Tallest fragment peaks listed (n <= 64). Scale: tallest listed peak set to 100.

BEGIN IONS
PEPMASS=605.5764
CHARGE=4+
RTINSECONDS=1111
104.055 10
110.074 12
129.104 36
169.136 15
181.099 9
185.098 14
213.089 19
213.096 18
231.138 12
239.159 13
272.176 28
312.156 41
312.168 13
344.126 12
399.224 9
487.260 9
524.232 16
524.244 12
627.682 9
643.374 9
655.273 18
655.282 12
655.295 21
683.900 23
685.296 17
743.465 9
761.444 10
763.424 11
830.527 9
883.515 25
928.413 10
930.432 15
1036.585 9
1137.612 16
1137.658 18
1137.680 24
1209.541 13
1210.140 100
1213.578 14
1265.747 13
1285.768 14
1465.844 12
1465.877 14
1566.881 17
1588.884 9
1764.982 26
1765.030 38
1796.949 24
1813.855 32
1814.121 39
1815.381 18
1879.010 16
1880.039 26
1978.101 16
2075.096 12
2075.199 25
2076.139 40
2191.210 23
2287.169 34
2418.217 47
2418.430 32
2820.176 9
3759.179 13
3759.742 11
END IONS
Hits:
* MPDPVDPTTVTKTFKTRKASAQ, probability 99%
Modifications: none | Monoisotopic mass: 2418.2577 Da | Precursor mass error: +7.8 ppm | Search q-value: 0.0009 | From protein: Pericentriolar material 1 protein (PCM1, Q15154) | Position in protein: 1264-1285 | Observed mass: 2418.276 Da
Explained peaks:
761.444: y7
1036.585: y9
1137.658: y10
1265.747: y11
683.900: y12^2+
1465.844: y13
1566.881: y14
1764.982: y16
1880.039: y17
2076.139: y19
2191.210: y20
763.424: y21^3+
344.126: b3
655.273: b6
487.260: y5-NH3
643.374: y6-NH3
1210.140: precursor^2+
312.156: internal DPV
399.224: internal PTTV
524.232: internal PDPVD
104.055: imm. M

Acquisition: Organism(s): Homo sapiens. Sample details: run type: fraction series; strain: IHW09100; material: HLA-homozygous B lymphoblastoid cells; medium: RPMI with 15% fetal bovine serum and sodium pyruvate; extract: HLA-DQ-bound peptides (SPVL3 antibody affinity eluate); fraction: RP-HPLC fraction 19. Measurement was carried out with no protease digestion. Instrument used: TripleTOF 5600.